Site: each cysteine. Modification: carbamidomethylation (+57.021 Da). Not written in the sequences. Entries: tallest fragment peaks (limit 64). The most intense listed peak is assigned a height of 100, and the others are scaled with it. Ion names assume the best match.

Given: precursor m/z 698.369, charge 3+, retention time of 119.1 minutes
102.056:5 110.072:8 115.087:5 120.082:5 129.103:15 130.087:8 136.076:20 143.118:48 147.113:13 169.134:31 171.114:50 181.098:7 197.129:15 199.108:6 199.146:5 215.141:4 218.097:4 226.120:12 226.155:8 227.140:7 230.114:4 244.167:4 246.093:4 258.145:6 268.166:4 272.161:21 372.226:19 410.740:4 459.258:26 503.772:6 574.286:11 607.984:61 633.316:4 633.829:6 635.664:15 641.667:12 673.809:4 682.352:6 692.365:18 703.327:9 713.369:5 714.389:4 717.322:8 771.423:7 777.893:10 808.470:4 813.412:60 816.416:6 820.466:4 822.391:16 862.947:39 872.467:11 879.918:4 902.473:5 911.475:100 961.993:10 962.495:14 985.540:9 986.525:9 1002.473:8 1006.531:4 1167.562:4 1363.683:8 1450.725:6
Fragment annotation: imm. E at 102.056; y_1-H2O at 129.103; y_1-NH3 at 130.087; a_2 at 143.118; y_1 at 147.113; internal PV-CO at 169.134; b_2 at 171.114; internal TP-H2O at 181.098; internal PV at 197.129; internal TP at 199.108; internal LT at 215.141; internal PQ at 226.120; a_3 at 244.167; y_2-NH3 at 258.145; internal PVA at 268.166; b_3 at 272.161; y_3 at 372.226; y_4 at 459.258; y_5 at 574.286; y_17^3 at 607.984; y_18^3 at 641.667; p-H2O^3 at 692.365; y_6 at 703.327; y_13^2 at 713.369; y_14^2 at 777.893; y_15^2 at 813.412; y_7 at 816.416; y_16^2 at 862.947; y_17-H2O^2 at 902.473; y_17^2 at 911.475; y_18^2 at 961.993; y_18^2 13C at 962.495; y_9 at 1002.473
Top hit: GLTPVAERPAVGELEDSPQK
Confidence: very high
Formula: C90H149N25O32; Theoretical neutral mass: 2092.0800 Da; Intensity explained: 76%; Cleavages seen: 13 of 19; Protein match: Uncharacterized protein CXorf49 (CXorf49, A8MYA2); Protein positions: 265-284; Neutral mass: 2092.085 Da

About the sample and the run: Sample: Homo sapiens. Experimental condition: material: cell line; strain: IGROV1. Protein digestion was performed with trypsin. Fragmentation was carried out by HCD.